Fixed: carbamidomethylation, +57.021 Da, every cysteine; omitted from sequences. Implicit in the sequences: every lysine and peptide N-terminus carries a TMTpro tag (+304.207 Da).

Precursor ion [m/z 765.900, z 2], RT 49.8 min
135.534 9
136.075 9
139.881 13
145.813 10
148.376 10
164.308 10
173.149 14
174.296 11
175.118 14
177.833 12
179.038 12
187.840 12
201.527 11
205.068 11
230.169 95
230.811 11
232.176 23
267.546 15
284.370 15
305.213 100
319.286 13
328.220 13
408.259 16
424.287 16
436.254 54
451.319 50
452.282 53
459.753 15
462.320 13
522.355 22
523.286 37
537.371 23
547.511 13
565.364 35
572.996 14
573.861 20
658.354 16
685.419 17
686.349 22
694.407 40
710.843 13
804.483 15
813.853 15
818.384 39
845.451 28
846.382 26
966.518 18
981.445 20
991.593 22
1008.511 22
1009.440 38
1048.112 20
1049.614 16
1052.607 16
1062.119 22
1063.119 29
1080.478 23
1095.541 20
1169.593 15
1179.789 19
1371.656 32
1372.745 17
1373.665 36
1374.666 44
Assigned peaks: 136.075 -> Y immonium | 305.213 -> tag ion | 408.259 -> a1 | 436.254 -> b1 | 451.319 -> y1 | 522.355 -> y2 | 523.286 -> b2 | 658.354 -> a3 | 685.419 -> y3 | 686.349 -> b3 | 818.384 -> a4 | 845.451 -> y4 | 846.382 -> b4 | 981.445 -> a5 | 1008.511 -> y5 | 1009.440 -> b5 | 1080.478 -> b6 | 1095.541 -> y6
Rank 1: MSYCYAK
Probability correct: 99%
Formula: C56[13C]14H109N11[15N]4O18S2
Explained intensity: 38%
Bonds covered: 6 of 6
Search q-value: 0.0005
Protein match: Fibrillin-1 (FBN1, P35555)
Protein positions: 2058-2064
Protein's organism: Homo sapiens
Residues the ladder does not order: none

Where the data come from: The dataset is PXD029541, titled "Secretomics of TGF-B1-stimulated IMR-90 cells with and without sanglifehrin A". The specimen is from Homo sapiens. The sample: strain: IMR-90; material: lung fibroblast culture supernatant (secretome); method: TMT multiplexed, Orbitrap Fusion Lumos; extract: tryptic peptides. Digested with trypsin.